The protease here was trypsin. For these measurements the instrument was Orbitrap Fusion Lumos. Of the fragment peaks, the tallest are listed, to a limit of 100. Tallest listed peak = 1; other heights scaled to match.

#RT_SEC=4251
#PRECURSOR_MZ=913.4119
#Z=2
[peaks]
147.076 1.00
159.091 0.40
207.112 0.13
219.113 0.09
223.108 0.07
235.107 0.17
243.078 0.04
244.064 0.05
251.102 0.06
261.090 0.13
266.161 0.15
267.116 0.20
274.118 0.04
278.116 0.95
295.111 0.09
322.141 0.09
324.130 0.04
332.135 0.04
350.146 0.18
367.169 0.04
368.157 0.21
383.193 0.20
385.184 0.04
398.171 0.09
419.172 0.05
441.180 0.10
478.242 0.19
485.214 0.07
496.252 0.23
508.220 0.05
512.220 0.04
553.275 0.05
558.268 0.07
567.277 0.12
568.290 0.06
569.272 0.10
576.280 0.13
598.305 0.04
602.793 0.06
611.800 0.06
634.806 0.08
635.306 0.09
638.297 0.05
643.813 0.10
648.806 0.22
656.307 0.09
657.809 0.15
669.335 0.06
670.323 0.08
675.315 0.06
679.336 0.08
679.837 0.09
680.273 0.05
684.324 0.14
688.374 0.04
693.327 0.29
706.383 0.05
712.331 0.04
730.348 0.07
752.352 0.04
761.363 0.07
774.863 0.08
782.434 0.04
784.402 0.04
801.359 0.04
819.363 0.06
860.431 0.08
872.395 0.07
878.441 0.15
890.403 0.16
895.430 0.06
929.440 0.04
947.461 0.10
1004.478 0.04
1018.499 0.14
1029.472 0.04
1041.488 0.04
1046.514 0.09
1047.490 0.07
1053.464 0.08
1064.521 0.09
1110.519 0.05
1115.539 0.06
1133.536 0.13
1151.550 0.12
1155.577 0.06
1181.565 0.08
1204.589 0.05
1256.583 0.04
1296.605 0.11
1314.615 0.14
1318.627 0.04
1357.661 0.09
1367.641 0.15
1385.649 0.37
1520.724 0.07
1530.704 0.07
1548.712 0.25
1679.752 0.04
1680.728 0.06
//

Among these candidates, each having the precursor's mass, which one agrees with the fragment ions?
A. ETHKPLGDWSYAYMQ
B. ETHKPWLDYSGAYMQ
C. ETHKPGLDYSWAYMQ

Answer: A, ETHKPLGDWSYAYMQ. Match counts for b and y ions: 18 for A, 13 for B and 15 for C.

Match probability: 0.99
Peaks accounted for:
- 147.076: y1
- 159.091: imm W
- 207.112: int YA-CO
- 223.108: int SY-CO
- 235.107: int YA
- 251.102: int SY
- 261.090: y2-NH3
- 266.161: int HK
- 267.116: int YM-CO
- 274.118: int WS
- 278.116: y2
- 295.111: int YM
- 322.141: int SYA
- 350.146: b3-H2O
- 368.157: b3
- 383.193: int PLGD
- 398.171: int YAY
- 441.180: y3
- 478.242: b4-H2O
- 496.252: b4
- 508.220: int WSYA
- 512.220: y4
- 567.277: b10-H2O^2+
- 569.272: int PLGDW
- 576.280: b10^2+
- 648.806: b11-H2O^2+
- 656.307: int PLGDWS
- 657.809: b11^2+
- 684.324: b12-H2O^2+
- 688.374: b6-H2O
- 693.327: b12^2+
- 706.383: b6
- 774.863: b13^2+
- 860.431: b8-H2O
- 878.441: b8
- 1046.514: b9-H2O
- 1047.490: b9-NH3
- 1064.521: b9
- 1133.536: b10-H2O
- 1151.550: b10
- 1296.605: b11-H2O
- 1314.615: b11
- 1357.661: a12
- 1367.641: b12-H2O
- 1385.649: b12
- 1520.724: a13
- 1530.704: b13-H2O
- 1548.712: b13
- 1679.752: b14